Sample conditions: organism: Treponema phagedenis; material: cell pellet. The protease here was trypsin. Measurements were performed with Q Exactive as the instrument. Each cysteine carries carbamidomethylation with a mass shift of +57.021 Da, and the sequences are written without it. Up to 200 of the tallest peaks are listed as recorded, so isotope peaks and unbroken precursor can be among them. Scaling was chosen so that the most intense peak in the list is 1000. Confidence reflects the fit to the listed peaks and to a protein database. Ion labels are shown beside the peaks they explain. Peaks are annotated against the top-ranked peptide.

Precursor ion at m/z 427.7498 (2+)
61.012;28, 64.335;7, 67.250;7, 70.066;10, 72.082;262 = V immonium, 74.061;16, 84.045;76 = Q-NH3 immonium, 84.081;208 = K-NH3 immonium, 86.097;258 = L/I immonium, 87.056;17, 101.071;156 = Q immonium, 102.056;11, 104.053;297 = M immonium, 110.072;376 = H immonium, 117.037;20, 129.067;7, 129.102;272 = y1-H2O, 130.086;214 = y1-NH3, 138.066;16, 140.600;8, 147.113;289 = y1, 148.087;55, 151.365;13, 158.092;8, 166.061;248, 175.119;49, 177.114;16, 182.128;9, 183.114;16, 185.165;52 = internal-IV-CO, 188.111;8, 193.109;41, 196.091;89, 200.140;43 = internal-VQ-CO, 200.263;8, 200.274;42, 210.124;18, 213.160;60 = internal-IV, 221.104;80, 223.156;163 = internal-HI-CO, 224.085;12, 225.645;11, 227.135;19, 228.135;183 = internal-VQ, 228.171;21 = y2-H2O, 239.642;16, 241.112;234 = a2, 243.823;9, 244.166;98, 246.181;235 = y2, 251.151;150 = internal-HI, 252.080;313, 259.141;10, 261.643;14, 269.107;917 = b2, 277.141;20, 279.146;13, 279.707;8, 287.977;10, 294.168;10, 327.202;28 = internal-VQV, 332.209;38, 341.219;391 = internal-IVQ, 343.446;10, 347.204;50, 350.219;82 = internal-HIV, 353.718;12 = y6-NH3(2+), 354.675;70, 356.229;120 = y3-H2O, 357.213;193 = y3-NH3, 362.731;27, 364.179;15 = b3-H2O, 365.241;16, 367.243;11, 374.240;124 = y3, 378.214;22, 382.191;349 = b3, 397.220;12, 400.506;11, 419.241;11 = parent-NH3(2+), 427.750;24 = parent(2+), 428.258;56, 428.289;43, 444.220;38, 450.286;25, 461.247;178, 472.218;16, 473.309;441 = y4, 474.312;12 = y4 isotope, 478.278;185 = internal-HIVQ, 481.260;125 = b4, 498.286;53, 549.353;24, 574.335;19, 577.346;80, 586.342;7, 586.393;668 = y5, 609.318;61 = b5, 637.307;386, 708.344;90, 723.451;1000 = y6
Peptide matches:
1. MHIVQVK, 0.99
Modifications: none; Intensity explained: 76%; Bond coverage: 6 of 6; Measured neutral mass: 853.485 Da; Order not shown by the fragments: none
Likely also present: HRVEDALNATR, 3+, precursor 427.89. Ions: y1 175.119, b2 294.168, y3 347.204, y4 461.247, y5 574.335, b5 637.307, b6 708.344